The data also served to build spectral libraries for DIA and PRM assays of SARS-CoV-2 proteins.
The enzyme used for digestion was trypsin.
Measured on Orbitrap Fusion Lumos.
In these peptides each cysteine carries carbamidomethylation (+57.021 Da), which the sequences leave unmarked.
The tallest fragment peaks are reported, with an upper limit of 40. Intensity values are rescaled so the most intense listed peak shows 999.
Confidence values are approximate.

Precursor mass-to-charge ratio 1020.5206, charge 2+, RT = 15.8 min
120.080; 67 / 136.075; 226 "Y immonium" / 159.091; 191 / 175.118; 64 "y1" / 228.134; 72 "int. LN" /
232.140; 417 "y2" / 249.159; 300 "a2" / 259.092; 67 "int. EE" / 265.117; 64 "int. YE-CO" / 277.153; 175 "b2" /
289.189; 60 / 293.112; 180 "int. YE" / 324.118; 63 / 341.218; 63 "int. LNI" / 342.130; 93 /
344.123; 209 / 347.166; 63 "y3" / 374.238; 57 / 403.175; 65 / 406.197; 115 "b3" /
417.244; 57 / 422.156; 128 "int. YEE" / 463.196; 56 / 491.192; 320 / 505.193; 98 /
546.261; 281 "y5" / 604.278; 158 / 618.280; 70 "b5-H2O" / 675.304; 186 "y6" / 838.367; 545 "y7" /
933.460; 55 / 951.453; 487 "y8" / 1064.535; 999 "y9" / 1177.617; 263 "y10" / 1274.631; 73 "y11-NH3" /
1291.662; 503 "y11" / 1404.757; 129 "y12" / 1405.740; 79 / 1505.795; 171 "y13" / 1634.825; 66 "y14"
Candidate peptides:
1. IYEETLNILLYEAQDGR: 99%
Modifications: none; Formula: C91H142N22O31